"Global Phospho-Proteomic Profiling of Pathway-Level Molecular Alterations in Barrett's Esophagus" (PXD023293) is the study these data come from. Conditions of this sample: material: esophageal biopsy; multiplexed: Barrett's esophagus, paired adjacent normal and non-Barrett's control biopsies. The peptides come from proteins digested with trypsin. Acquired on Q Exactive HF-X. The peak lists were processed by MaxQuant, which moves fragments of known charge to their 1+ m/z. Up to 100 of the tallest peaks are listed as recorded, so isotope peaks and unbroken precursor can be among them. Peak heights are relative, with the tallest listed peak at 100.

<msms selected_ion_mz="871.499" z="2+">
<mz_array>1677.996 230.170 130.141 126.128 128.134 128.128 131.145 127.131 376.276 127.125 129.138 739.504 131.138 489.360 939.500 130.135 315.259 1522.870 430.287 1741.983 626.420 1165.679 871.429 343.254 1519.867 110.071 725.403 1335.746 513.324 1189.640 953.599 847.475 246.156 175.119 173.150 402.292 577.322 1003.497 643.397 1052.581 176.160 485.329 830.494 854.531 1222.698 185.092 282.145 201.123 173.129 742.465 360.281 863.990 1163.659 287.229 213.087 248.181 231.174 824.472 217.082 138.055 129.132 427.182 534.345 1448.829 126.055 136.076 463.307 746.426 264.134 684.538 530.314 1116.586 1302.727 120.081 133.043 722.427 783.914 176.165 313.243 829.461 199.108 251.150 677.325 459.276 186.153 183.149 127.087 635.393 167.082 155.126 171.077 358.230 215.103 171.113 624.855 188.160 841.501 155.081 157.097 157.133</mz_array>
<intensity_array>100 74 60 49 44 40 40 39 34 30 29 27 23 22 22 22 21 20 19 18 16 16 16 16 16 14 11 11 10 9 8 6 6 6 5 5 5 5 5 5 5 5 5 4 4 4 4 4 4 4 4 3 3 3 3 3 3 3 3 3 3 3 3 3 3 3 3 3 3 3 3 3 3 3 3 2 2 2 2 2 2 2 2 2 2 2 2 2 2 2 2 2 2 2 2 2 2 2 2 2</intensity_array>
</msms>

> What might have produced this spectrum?
(+229.16)-ISM(+15.99)PDVDLHLK(+229.16)
Conf.: secure, 99%
Next best: none

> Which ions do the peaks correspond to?
230.170	whole tag
130.141	reporter
126.128	reporter
128.134	reporter
128.128	reporter
131.145	reporter
127.131	reporter
376.276	y1
127.125	reporter
129.138	reporter
739.504	y4
131.138	reporter
489.360	y2
939.500	b7-CH4SO
130.135	reporter
315.259	a1
430.287	b2
1741.983	p
626.420	y3
1165.679	y8
343.254	b1
110.071	immonium H
725.403	b5-CH4SO
1335.746	y10-CH4SO
513.324	b3-CH4SO
1189.640	b9-CH4SO
953.599	y6
402.292	a2
577.322	b3
1003.497	b7
1052.581	b8-CH4SO
854.531	y5
231.174	whole tag 13C
824.472	b6-CH4SO
129.132	reporter
427.182	int. PDVD
1116.586	b8
1302.727	b10-CH4SO
677.325	int. PDVDLH

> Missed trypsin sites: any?
None.

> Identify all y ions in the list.
y1, y2, y3, y4, y5, y6 and y8.

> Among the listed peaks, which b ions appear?
b1, b2, b3, b7 and b8.